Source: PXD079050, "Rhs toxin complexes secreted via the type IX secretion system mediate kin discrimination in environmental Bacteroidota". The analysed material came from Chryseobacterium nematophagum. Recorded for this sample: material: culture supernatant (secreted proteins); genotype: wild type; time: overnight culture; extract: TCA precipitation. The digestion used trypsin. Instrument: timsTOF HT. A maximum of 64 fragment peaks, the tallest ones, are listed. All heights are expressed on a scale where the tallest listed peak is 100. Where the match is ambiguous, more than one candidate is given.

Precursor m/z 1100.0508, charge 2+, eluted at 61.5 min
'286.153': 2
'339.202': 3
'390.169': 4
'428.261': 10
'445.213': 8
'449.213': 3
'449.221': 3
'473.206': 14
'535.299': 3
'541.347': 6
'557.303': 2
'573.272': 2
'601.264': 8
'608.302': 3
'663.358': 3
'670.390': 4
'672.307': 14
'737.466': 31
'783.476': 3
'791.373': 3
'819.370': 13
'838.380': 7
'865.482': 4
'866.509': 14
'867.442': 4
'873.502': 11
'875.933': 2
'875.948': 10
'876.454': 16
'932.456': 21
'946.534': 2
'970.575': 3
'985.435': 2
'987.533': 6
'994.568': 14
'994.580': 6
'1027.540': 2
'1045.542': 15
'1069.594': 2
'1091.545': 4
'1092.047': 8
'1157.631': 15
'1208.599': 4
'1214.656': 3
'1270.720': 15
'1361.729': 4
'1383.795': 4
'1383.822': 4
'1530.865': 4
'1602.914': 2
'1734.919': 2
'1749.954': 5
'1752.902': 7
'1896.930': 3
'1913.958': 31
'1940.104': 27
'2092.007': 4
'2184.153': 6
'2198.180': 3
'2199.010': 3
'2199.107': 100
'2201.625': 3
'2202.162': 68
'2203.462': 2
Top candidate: WVYPEYFLNNPIQFNVR (near certain, 99%)
Modified residues: none; Molecular formula: C107H147N25O26; Mass error: -3.6 ppm; Explained intensity: 36%; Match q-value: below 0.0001; Protein's organism: Chryseobacterium nematophagum; Measured neutral mass: 2198.087 Da
Interpreted peaks: precursor at 2199.107, y15 at 1913.958, y14++ isotope at 876.454, y7 at 873.502, y14++ at 875.948, precursor-NH3++ isotope at 1092.047, b6 at 838.380, y8 at 987.533, precursor-NH3++ at 1091.545, y11 at 1361.729, y14-NH3++ at 867.442, y4 at 535.299, y10 at 1214.656, y15-NH3 at 1896.930, b3 at 449.221, y5 at 663.358, b7 at 985.435, b2 at 286.153